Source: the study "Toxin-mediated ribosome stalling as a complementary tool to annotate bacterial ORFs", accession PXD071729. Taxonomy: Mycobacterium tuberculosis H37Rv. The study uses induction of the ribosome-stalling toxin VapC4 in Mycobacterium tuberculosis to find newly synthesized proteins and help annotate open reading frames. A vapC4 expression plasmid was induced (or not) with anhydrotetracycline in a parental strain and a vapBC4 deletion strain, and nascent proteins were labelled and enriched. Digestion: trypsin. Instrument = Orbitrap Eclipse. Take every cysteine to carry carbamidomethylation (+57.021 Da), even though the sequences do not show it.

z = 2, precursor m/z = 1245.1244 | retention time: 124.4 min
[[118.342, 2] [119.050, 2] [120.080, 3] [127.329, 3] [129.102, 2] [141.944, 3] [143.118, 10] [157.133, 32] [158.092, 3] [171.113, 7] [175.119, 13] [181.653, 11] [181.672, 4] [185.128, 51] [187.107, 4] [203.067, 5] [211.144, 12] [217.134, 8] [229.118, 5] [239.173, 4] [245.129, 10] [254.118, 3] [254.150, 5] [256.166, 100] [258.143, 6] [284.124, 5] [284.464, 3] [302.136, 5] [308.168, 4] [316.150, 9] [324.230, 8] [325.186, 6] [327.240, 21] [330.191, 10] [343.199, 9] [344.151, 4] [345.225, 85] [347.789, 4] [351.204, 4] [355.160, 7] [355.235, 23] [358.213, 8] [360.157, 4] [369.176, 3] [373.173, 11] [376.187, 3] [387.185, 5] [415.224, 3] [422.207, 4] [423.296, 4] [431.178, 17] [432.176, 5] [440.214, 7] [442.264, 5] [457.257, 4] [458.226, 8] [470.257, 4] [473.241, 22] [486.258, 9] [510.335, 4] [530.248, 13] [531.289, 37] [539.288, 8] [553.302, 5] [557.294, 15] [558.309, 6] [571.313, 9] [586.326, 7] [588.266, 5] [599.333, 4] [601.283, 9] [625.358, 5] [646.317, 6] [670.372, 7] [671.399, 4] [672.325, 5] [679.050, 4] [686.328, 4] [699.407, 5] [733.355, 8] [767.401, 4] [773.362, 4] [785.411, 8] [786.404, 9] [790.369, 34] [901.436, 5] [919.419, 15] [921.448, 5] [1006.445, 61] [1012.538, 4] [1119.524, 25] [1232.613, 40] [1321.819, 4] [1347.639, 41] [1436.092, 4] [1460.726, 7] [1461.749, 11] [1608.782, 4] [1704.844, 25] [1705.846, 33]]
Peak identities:
256.166  b3
345.225  y3
1006.445  y10
185.128  b2
1347.639  y13
1232.613  y12
531.289  y5
790.369  y8
1705.846  y16 iso1
157.133  a2
1119.524  y11
1704.844  y16
355.235  b4
473.241  internal LDPF
327.240  a4
431.178  internal SDLD
919.419  y9
557.294  b6
175.119  y1
373.173  internal AVSD
143.118  internal AV-CO
245.129  internal PF
316.150  internal SDL
358.213  internal PFI
217.134  internal PF-CO
785.411  b8
733.355  y7
539.288  b6-H2O
586.326  internal PFIDL
171.113  internal AV
1460.726  y14
670.372  b7
646.317  y6
258.143  internal AVS
442.264  b5
203.067  internal SD
699.407  internal PFIDLL
901.436  y17-H2O++
229.118  internal DL
302.136  internal VSD
284.124  internal VSD-H2O
387.185  internal LSEG
767.401  b8-H2O
360.157  internal DPF
187.107  internal VS
120.080  immonium F
376.187  internal FID
158.092  y1-NH3
Candidate: ALAVSDLDPFIDLLSEGSDADGLR, near certain
Mods: none | Formula: C108H173N27O40 | Monoisotopic mass: 2488.2333 Da | Precursor mass error: +0.4 ppm | Species: Mycobacterium tuberculosis | Precursor neutral mass: 2488.234 Da | Order taken from the database: A1-L2, P9-F10, A20-D21, G22-L23